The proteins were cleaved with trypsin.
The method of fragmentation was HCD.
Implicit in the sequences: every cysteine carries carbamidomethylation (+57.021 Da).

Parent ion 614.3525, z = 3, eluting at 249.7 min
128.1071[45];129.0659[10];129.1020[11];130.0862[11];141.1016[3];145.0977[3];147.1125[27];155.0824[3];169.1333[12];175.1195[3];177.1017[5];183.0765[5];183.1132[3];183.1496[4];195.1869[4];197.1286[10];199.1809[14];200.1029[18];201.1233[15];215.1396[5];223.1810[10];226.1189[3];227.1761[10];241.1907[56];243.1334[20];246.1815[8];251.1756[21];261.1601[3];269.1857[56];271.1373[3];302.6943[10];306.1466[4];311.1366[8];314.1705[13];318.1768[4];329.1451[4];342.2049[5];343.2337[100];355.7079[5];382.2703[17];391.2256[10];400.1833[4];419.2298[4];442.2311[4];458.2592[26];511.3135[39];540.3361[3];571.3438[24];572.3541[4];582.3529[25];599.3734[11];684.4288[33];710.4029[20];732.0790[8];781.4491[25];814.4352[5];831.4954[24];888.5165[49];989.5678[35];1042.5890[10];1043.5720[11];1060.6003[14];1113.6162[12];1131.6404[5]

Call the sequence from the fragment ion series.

A precursor at m/z 614.3525 with charge 3+ means a neutral mass of 1840.036 Da.

For the y series, read from the C-terminus and start from water plus a proton (19.018):
y1 147.1125: +128.0947 = K
y2 246.1815: +99.0690 = V
y3 343.2337: +97.0522 = P
y4 458.2592: +115.0255 = D
y5 571.3438: +113.0846 = L/I
y6 684.4288: +113.0850 = L/I
y7 831.4954: +147.0666 = F
y8 888.5165: +57.0211 = G
y9 989.5678: +101.0513 = T
y10 1060.6003: +71.0325 = A
y11 1131.6404: +71.0401 = A
Interval from the last y ion to the full peptide (MH+): 709.40 = a stretch of undetermined residues

b series from the N-terminal end, starting value H+ (1.007):
b? 269.1857: +268.1784 = a stretch of undetermined residues
b? 382.2703: +113.0846 = L/I
b? 511.3135: +129.0432 = E
b? 582.3529: +71.0394 = A
b? 710.4029: +128.0500 = Q
b? 781.4491: +71.0462 = A

What the steps support is <gap 268.1784>LEAQAATGFLLDPVK; they leave the rest open. Read L as L or I.

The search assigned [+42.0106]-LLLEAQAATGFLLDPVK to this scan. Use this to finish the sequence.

268.1784 = [+42.0106]-LL (calculated 268.179)
The peptide's calculated mass is 1840.035 Da.

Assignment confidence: very high
Identified fragments:
- 147.1125: y(1)
- 246.1815: y(2)
- 343.2337: y(3)
- 458.2592: y(4)
- 571.3438: y(5)
- 684.4288: y(6)
- 831.4954: y(7)
- 888.5165: y(8)
- 989.5678: y(9)
- 1060.6003: y(10)
- 1131.6404: y(11)
- 269.1857: b(2)
- 382.2703: b(3)
- 511.3135: b(4)
- 582.3529: b(5)
- 710.4029: b(6)
- 781.4491: b(7)
- 129.1020: y(1)-H2O
- 130.0862: y(1)-NH3
- 1042.5890: y(10)-H2O
- 1043.5720: y(10)-NH3
- 1113.6162: y(11)-H2O
- 251.1756: b(2)-H2O
- 128.1071: a(1)
- 241.1907: a(2)
- 169.1333: internal PV-CO
- 197.1286: internal PV
- 199.1809: internal LL-CO
- 200.1029: internal AQ
- 215.1396: internal LE-CO
- 227.1761: internal LL
- 243.1334: internal LE
- 261.1601: internal FL
- 271.1373: internal AQA
- 306.1466: internal TGF
- 311.1366: internal EAQ-H2O
- 314.1705: internal LEA
- 329.1451: internal EAQ
- 342.2049: internal LLD
- 400.1833: internal EAQA
- 419.2298: internal TGFL
- 442.2311: internal LEAQ